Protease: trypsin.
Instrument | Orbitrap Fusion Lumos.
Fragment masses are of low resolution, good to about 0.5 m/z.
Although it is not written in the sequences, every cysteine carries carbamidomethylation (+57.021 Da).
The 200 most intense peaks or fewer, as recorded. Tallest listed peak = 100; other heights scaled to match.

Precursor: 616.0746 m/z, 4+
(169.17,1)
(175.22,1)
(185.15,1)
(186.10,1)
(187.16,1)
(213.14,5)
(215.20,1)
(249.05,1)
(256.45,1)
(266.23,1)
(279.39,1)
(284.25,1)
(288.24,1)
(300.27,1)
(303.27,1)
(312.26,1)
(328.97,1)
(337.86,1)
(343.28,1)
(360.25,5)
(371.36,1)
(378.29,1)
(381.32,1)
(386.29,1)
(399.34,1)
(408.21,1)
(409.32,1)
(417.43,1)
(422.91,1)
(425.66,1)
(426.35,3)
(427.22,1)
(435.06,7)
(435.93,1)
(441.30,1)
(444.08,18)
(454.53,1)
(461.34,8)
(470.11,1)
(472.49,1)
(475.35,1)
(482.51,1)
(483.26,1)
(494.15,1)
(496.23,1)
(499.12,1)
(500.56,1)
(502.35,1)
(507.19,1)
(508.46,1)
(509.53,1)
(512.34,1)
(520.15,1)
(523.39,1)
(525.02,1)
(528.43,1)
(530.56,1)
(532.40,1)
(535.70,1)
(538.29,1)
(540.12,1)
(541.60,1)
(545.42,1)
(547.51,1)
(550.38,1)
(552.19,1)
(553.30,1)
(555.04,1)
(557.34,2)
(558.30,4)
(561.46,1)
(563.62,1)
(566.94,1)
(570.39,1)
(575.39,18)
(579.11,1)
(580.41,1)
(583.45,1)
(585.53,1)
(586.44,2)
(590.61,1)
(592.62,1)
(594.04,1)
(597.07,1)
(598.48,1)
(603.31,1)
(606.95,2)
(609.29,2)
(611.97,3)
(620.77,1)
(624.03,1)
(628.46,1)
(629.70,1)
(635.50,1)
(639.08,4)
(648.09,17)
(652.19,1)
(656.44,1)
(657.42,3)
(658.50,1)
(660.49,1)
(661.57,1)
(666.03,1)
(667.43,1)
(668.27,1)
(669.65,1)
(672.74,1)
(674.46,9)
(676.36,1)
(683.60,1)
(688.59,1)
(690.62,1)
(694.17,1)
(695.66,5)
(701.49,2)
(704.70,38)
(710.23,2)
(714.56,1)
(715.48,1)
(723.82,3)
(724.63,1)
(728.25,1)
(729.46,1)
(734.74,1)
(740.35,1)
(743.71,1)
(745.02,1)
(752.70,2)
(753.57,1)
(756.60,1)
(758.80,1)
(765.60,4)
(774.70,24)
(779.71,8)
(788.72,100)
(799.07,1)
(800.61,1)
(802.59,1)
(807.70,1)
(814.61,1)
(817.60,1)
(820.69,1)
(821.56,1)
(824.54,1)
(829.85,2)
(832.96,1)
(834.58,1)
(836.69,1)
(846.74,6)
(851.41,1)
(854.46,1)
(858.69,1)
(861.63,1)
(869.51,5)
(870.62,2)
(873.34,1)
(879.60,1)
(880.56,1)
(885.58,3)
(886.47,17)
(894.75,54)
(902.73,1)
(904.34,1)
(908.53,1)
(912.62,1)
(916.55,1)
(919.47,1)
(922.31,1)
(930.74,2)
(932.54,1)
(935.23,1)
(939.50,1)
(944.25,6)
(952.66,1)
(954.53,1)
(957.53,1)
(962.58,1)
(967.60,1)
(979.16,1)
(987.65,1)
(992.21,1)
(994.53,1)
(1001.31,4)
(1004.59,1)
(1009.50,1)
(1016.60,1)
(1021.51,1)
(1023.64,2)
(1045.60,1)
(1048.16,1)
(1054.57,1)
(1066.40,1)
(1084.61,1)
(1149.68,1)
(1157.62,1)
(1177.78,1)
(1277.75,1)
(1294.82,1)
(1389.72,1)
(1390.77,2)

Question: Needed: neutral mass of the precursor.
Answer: It comes to 2460.269 Da, via (m/z − 1.00728) × 4.

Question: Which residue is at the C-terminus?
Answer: Residue: arginine (R).

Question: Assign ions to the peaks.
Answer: 360.25 y3+, 461.34 y4+, 575.39 y5+, 674.46 y6+, 886.47 y8+, 444.08 y8++, 648.09 b11++, 704.70 b12++, 788.72 b14++, 894.75 b16++, 944.25 b17++, 1001.31 b18++, 557.34 y5-H2O+, 558.30 y5-NH3+, 657.42 y6-NH3+, 869.51 y8-NH3+, 639.08 b11-H2O++, 885.58 b16-H2O++, 779.71 b7+ or b14-H2O++, 611.97 p-H2O++++, 658.50 y6-NH3+ 13C, 870.62 y8-NH3+ 13C

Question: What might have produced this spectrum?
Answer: ELRPLIGEDRDIPAPDVNTGQR (secure, 99%)

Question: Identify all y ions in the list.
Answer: y3, y4, y5, y6 and y8.

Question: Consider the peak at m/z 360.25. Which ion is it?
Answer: For m/z 360.25, the assignment is y3+: the last 3 residues (GQR), charge 1+.

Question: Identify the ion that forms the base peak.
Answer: Peak m/z 788.72 -> b14++: the first 14 residues (ELRPLIGEDRDIPA), charge 2+.

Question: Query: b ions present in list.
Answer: b11, b12, b14, b16, b17 and b18.